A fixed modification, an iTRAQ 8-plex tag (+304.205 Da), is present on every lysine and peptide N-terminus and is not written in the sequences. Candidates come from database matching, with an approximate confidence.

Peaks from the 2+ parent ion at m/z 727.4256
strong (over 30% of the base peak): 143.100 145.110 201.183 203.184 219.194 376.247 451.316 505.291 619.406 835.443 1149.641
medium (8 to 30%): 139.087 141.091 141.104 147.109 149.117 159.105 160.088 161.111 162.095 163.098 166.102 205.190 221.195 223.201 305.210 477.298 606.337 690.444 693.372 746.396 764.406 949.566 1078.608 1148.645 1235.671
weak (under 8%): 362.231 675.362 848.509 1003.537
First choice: AETSAAPAK
How sure: 0.99
Mods: only the fixed ones
Molecular formula: C49[13C]14H108N16[15N]2O20
Mass error: -2.1 ppm
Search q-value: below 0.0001
Protein's organism: Acanthochromis polyacanthus
Residues the ladder does not order: P7-A8
Labelled peaks: 305.21 = intact tag, 376.25 = b1, 451.32 = y1, 477.30 = a2, 505.29 = b2, 606.34 = b3, 619.41 = y3, 675.36 = b4-18, 690.44 = y4, 693.37 = b4, 746.40 = b5-18, 764.41 = b5, 835.44 = b6, 848.51 = y6, 949.57 = y7, 1003.54 = b8, 1078.61 = y8

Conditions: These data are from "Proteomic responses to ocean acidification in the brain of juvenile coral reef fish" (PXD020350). Organism(s): Acanthochromis polyacanthus. The sample: material: whole brain; time: juvenile, 5 weeks old; extract: protein, tryptic peptides, SCX fractionated; mixed channels: control and elevated CO2 (short-term, long-term, inter-generational) for sensitive and tolerant parental phenotypes. Proteins were proteolysed with trypsin. Instrument: Q Exactive HF.